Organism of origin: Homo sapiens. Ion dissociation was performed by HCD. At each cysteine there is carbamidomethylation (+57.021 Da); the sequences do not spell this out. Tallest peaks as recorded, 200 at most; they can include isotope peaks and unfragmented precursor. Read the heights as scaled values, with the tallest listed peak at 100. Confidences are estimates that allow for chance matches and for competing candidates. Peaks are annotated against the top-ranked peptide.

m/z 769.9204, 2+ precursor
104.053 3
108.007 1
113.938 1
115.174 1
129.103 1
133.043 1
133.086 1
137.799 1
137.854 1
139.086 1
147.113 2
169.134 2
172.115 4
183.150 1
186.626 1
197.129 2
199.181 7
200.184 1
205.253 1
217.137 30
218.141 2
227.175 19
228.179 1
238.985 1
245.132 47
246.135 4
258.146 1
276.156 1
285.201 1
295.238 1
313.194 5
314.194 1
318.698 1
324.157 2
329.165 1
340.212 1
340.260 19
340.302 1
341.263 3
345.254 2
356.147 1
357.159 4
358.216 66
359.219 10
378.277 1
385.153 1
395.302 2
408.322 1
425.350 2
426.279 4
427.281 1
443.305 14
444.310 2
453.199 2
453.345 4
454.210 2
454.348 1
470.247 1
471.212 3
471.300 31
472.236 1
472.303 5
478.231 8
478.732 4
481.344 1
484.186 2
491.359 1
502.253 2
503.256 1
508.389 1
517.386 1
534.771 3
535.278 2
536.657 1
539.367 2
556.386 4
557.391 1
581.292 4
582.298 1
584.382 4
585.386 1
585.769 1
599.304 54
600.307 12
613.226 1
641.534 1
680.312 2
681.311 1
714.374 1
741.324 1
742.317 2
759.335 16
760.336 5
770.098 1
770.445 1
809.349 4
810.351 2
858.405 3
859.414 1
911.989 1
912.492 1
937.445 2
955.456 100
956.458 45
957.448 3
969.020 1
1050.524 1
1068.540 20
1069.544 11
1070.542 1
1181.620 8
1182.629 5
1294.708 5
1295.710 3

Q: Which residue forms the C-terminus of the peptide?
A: The residue is lysine (K).

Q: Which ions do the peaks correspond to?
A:
y1+	147.113
y2+	276.156
y4+	502.253
y5+	599.304
y6+	759.335
y7+	858.405
y8+	955.456
y8++	478.231
y9+	1068.540
y9++	534.771
y10+	1181.620
y11+	1294.708
b2+	245.132
b3+	358.216
b4+	471.300
b5+	584.382
y1-H2O+	129.103
y2-H2O+	258.146
y5-H2O+	581.292
y6-H2O+	741.324
y8-H2O+	937.445
y9-H2O+	1050.524
a2+	217.137
a4+	443.305
a5+	556.386
PV-CO internal	169.134
PV internal	197.129
IL-CO internal	199.181
IL internal	227.175
PPE internal	324.157
ILL internal	340.260
PEE internal	356.147
PVC internal	357.159
PPEE internal	453.199
ILLL internal	453.345
PVCP internal	454.210
CPPE internal	484.186
PVCPPE internal	680.312
imm(M)	104.053
imm(C(cam))	133.043
IL-CO internal M+1	200.184
a2+ M+1	218.141
IL internal M+1	228.179
b2+ M+1	246.135
ILL internal M+1	341.263
b3+ M+1	359.219
a4+ M+1	444.310
ILLL internal M+1	454.348
b4+ M+1	472.303
y8++ M+1	478.732
y4+ M+1	503.256
y9++ M+1	535.278
a5+ M+1	557.391
y5-H2O+ M+1	582.298
b5+ M+1	585.386
y5+ M+1	600.307
PVCPPE internal M+1	681.311
y6+ M+1	760.336
y7+ M+1	859.414
y8+ M+1	956.458
y9+ M+1	1069.544
y9+ M+2	1070.542
y10+ M+1	1182.629
y11+ M+1	1295.710

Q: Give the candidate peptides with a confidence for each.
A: MILLLPVCPPEEK, secure, 99%

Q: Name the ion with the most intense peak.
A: At m/z 955.456: y8+, corresponding to the last 8 residues (PVCPPEEK), charge 1+.

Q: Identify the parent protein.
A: Glutathione S-transferase A1 (GSTA1, P08263), residues 105 to 117.